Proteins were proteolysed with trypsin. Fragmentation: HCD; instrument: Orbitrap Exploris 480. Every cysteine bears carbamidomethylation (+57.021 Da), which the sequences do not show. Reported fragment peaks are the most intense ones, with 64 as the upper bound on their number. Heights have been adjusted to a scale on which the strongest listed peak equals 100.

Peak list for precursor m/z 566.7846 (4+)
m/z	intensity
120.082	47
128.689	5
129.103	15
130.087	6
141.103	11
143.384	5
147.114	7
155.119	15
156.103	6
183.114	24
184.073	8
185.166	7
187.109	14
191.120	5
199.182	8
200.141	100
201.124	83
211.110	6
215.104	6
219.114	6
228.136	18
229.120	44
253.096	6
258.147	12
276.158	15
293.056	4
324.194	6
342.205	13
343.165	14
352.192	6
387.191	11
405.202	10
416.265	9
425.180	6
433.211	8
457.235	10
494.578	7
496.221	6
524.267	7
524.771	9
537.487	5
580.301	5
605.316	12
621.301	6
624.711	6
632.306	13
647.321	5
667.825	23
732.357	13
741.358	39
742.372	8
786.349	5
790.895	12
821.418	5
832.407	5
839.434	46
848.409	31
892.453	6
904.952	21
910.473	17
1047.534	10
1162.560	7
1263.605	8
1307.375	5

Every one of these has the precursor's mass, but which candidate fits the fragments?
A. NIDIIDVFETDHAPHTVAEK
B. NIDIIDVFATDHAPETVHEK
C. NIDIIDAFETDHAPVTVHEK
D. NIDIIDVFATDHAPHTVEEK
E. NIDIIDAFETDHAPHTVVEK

Final answer: D, NIDIIDVFATDHAPHTVEEK.

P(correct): 0.99
Fragment annotation:
  147.114 y1
  276.158 y2
  405.202 y3
  605.316 y5
  742.372 y6
  839.434 y7
  910.473 y8
  1047.534 y9
  524.267 y9++
  1162.560 y10
  1263.605 y11
  632.306 y11++
  667.825 y12++
  741.358 y13++
  494.578 y13+++
  790.895 y14++
  848.409 y15++
  904.952 y16++
  228.136 b2
  343.165 b3
  129.103 y1-H2O
  130.087 y1-NH3
  258.147 y2-H2O
  387.191 y3-H2O
  821.418 y7-H2O
  892.453 y8-H2O
  732.357 y13-H2O++
  211.110 b2-NH3
  200.141 a2
  183.114 internal TV-H2O
  187.109 internal DV-CO
  191.120 internal FA-CO
  201.124 internal TV
  215.104 internal DV
  219.114 internal FA
  229.120 internal ID
  253.096 internal DH
  342.205 internal IDI
  425.180 internal ATDH
  433.211 internal DVFA
  457.235 internal DIID
  120.082 F immonium